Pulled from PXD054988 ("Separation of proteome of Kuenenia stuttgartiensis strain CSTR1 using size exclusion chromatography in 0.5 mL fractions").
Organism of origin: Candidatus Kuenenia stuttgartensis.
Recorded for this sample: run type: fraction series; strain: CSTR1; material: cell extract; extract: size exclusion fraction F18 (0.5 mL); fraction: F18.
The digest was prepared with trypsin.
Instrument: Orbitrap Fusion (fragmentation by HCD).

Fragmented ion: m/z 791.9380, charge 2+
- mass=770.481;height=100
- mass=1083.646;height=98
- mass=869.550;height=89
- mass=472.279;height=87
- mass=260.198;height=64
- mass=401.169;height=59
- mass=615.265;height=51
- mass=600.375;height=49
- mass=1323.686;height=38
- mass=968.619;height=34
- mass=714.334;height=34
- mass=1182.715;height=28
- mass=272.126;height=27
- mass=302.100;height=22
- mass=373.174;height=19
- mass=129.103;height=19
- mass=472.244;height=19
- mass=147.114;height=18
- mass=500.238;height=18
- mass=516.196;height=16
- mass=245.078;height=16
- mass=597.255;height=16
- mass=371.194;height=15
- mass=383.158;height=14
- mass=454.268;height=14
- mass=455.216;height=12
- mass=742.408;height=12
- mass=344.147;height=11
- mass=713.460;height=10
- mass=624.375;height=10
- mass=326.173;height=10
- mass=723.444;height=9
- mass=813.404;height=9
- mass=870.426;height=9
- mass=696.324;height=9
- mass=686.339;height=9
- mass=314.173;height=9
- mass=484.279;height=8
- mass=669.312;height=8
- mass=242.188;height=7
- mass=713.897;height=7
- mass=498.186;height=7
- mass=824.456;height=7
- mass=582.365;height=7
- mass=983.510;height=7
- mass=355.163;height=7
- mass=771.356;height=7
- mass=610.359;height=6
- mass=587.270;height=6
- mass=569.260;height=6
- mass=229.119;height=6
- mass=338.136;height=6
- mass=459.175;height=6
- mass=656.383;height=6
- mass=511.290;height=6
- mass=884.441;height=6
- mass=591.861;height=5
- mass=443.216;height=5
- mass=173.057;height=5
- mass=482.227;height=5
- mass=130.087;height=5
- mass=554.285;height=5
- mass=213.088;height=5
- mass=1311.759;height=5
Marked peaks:
- 147.114: y1 +K
- 260.198: y2 +I
- 472.279: y4 +PD
- 600.375: y5 +K
- 713.460: y6 +I
- 770.481: y7 +G
- 869.550: y8 +V
- 968.619: y9 +V
- 1083.646: y10 +D
- 1182.715: y11 +V
- 591.861: y11^2+
- 1311.759: y12 +E
- 656.383: y12^2+
- 713.897: y13^2+ +D
- 742.408: y14^2+ +G
- 272.126: b3 +VGD
- 401.169: b4 +E
- 500.238: b5 +V
- 615.265: b6 +D
- 714.334: b7 +V
- 813.404: b8 +V
- 870.426: b9 +G
- 983.510: b10 +I
- 1323.686: b13 +KPD
- 130.087: y1-17
- 242.188: y2-18
- 454.268: y4-18
- 582.365: y5-18
- 383.158: b4-18
- 482.227: b5-18
- 597.255: b6-18
- 696.324: b7-18
- 129.103: a2
- 373.174: a4
- 472.244: a5
- 587.270: a6
- 686.339: a7
- 173.057: int. GD
- 213.088: int. PD
- 229.119: int. EV
- 245.078: int. DE
- 302.100: int. GDE
- 314.173: int. VDV
- 326.173: int. PDI
- 344.147: int. DEV
- 371.194: int. DVVG
- 443.216: int. EVDV
- 459.175: int. DEVD
Top candidate: VGDEVDVVGIKPDIK (0.99)
Modifications: none
Chemical formula: C70H119N17O24
Calculated mass: 1581.8614 Da
Matched intensity: 90%
Neutral mass: 1581.861 Da